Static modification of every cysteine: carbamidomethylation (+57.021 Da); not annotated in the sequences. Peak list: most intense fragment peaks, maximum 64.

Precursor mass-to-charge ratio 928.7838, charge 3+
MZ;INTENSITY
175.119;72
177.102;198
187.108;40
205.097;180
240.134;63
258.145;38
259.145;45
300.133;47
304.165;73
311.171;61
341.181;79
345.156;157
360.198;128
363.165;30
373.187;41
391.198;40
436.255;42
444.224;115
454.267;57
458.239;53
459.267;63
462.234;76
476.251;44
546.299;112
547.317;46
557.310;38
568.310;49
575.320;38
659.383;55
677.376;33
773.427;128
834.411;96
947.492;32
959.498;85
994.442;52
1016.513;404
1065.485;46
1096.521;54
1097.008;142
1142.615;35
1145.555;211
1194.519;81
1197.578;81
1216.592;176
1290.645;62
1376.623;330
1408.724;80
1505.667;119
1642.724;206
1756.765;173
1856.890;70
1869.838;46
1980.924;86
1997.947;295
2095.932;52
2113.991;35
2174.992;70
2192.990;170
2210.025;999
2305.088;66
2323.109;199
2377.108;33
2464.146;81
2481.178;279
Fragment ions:
y1 175.119
a2 177.102
internal VS 187.108
b2 205.097
internal VSA-H2O 240.134
internal VSA 258.145
b3 304.165
internal PDK 341.181
y3 360.198
b4-H2O 373.187
b4 391.198
b5-H2O 444.224
internal LPDK 454.267
y4 459.267
b5 462.234
y5 546.299
b6-H2O 557.310
internal PDKLN 568.310
b6 575.320
y6 659.383
y7 773.427
y9 959.498
y10 1016.513
y20-NH3++ 1097.008
b11 1142.615
y11 1145.555
y22++ 1197.578
y12 1216.592
y13 1376.623
b13 1408.724
y14 1505.667
y15 1642.724
y16 1756.765
y17 1869.838
y18-NH3 1980.924
y18 1997.947
y19-NH3 2095.932
y20-NH3 2192.990
y20 2210.025
y21-H2O 2305.088
y21 2323.109
y22-NH3 2377.108
b24-H2O 2464.146
y23 2481.178
Matches:
1. GFVSALPDKLNHECAEGGENLSVGQR, near certain
Modified residues: only the fixed ones
Explained intensity: 84%
Bond coverage: 21 of 25
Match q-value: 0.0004
Order not shown by the fragments: G1-F2, P7-D8, G18-E19, G24-Q25

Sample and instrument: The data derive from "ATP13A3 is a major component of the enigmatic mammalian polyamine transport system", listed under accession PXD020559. Source species: Cricetulus griseus. The study asks why mutant Chinese hamster ovary cells (CHO-MG) take up less polyamine and resist the polyamine synthesis inhibitor MGBG. Label-free membrane proteomics compared four biological replicates each of wild-type CHO and CHO-MG cells, alongside genome sequencing and knockdown or complementation of ATP13A3. Sample details: strain: CHO cells; material: cells; extract: membrane fraction. Digestion was done with trypsin. Spectrometer: Q Exactive HF. Processing: isotope clusters collapsed and converted to charge 1; other peaks left as measured.